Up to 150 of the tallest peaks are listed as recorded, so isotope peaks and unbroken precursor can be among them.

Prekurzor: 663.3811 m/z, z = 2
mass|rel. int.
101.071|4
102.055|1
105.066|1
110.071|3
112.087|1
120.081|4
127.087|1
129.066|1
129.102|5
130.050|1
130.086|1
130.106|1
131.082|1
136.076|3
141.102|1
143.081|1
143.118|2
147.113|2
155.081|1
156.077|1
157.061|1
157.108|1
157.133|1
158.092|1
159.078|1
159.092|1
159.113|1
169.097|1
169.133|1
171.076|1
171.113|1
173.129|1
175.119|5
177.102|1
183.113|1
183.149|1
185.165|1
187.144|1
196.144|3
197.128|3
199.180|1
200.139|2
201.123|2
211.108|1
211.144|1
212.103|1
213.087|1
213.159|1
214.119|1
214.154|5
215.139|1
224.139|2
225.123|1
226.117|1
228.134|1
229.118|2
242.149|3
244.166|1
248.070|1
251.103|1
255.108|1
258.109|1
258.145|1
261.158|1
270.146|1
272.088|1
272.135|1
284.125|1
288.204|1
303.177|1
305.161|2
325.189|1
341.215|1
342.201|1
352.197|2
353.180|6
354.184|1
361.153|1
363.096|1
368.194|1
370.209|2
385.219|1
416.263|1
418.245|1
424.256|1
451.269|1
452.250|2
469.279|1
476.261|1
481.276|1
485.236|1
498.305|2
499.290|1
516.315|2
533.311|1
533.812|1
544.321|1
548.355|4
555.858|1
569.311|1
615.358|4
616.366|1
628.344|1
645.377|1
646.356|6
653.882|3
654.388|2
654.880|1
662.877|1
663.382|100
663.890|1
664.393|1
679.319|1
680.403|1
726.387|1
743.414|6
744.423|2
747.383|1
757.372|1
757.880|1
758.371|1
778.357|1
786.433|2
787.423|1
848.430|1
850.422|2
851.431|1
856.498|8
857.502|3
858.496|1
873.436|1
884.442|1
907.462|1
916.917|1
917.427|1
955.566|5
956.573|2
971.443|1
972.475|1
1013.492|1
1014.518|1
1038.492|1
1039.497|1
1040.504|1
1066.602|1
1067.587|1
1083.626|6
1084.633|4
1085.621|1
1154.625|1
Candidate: QIQVLQAQLQR as its M+1 isotope (0.90)
Calculated mass: 1323.7623 Da
Explained intensity: 31%
Backbone bonds with an ion: 9 of 10
Protein: Sarcolemmal membrane-associated protein (SLMAP, Q14BN4)
Location: 544-554
Neutral mass: 1324.748 Da (M+1 peak)
Peak annotations: 175.119: y1 | 303.177: y2 | 416.263: y3 | 544.321: y4 | 615.358: y5 | 743.414: y6 | 856.498: y7 | 955.566: y8 | 1083.626: y9 | 242.149: b2 | 370.209: b3 | 469.279: b4 | 157.108: y1-18 | 158.092: y1-17 | 726.387: y6-17 | 1066.602: y9-17 | 224.139: b2-18 | 225.123: b2-17 | 352.197: b3-18 | 353.180: b3-17 | 451.269: b4-18 | 452.250: b4-17 | 101.071: a1 | 214.154: a2 | 653.882: precursor-18(2+) | 185.165: int. VL-28 | 200.139: int. QV-28 | 213.159: int. VL | 228.134: int. QV | 112.087: Imm-R-17 | 354.184: b3-17 13C | 616.366: y5 13C | 654.388: precursor-18(2+) 13C | 744.423: y6 13C | 857.502: y7 13C | 956.573: y8 13C | 1084.633: y9 13C

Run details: Sample from Homo sapiens. Sample conditions: material: lung tissue; clinical group: lung adenocarcinoma tumor; method: nanoLC-MS/MS, Q Exactive Plus, data-dependent, label-free. Peptides were produced with trypsin as the protease. Fragmented using HCD.